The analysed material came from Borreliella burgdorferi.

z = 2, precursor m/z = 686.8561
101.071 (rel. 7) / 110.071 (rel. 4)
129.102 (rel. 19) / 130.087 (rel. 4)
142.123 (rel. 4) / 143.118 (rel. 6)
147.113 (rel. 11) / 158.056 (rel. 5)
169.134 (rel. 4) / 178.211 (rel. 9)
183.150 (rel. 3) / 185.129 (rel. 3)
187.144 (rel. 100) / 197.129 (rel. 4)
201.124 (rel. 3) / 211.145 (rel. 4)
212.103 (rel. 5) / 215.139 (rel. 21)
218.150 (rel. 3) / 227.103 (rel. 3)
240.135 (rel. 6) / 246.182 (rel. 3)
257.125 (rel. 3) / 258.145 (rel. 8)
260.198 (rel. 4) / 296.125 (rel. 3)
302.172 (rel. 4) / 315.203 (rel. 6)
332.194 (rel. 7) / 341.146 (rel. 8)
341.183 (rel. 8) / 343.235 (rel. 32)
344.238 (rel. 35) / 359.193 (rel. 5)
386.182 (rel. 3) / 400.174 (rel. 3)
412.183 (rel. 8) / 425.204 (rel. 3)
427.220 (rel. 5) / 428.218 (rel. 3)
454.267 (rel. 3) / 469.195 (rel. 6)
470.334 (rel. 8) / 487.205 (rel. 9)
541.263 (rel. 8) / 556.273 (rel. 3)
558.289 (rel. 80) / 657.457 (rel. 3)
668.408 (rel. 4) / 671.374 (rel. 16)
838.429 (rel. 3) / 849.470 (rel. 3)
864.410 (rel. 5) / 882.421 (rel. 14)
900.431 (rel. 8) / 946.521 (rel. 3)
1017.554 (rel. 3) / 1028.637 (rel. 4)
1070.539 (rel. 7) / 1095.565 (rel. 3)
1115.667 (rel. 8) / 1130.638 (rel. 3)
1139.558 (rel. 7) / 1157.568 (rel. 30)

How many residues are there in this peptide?
Its length is 11 residues.

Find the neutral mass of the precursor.
Taking the proton mass 1.00728 off the m/z and then multiplying by 2 gives 1371.698 Da.

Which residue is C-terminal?
The residue is lysine (K).

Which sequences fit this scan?
SKKM[Oxidation]LNDS[Phospho]IIK
Estimated confidence: very high, 99%

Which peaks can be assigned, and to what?
147.113 y_1 | 260.198 y_2 | 1157.568 y_9 | 129.102 y_1-H2O | 130.087 y_1-NH3 | 671.374 y_6-H3PO4 | 1139.558 y_9-H2O